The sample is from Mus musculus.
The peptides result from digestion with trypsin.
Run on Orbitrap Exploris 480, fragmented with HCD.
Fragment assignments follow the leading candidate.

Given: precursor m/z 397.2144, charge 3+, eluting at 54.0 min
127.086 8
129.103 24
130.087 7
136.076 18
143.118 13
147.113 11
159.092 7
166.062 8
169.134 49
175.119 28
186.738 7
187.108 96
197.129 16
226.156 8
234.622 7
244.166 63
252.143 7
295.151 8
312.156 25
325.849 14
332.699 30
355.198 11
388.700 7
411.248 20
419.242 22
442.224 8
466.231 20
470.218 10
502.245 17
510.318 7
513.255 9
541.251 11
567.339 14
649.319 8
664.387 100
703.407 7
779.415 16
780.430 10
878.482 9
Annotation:
- 175.119: y1 +R
- 411.248: y3 +VH
- 510.318: y4 +V
- 567.339: y5 +G
- 664.387: y6 +P
- 332.699: y6(2+)
- 779.415: y7 +D
- 878.482: y8 +V
- 325.849: y9(3+) +P
- 312.156: b3 +DVP
- 295.151: y2-NH3
- 187.108: a2
- 169.134: VP-CO internal
- 197.129: VP internal
- 466.231: PVDPG internal
Match: DVPVDPGVVHR (very strong, 99%)
Modifications: none | Molecular formula: C52H84N16O16 | Calculated monoisotopic mass: 1188.6251 Da | Mass error: -3.1 ppm | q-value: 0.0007 | From protein: Tumor protein D54 (Tpd52l2, Q9CYZ2) | Species: Mus musculus | Specificity: one end was not made by the enzyme